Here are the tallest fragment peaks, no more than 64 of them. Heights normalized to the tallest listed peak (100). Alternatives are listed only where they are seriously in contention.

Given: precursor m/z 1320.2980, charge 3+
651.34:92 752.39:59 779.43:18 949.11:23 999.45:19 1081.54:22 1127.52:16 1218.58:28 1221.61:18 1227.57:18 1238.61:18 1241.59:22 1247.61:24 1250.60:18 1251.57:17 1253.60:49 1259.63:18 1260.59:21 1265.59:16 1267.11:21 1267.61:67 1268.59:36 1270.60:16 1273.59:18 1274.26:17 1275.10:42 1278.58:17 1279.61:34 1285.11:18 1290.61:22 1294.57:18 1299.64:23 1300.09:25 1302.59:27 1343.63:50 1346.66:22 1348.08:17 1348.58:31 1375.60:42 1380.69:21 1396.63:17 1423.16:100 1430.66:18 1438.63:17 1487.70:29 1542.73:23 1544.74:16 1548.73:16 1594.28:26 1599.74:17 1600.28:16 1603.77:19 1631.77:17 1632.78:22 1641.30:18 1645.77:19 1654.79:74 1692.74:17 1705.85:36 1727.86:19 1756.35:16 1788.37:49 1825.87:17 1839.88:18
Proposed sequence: none found
Measured neutral mass: 3957.872 Da

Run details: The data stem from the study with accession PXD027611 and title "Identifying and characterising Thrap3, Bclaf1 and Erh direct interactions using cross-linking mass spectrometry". The specimen is from Mus musculus. Recorded for this sample: strain: mouse embryonic stem cells; material: nuclear extract; treatment: DSSO cross-linking; extract: anti-ARID1A immunoprecipitation, high-pH reversed-phase fractionated. Digestion protease: trypsin. Instrument: Orbitrap Fusion Lumos, CID.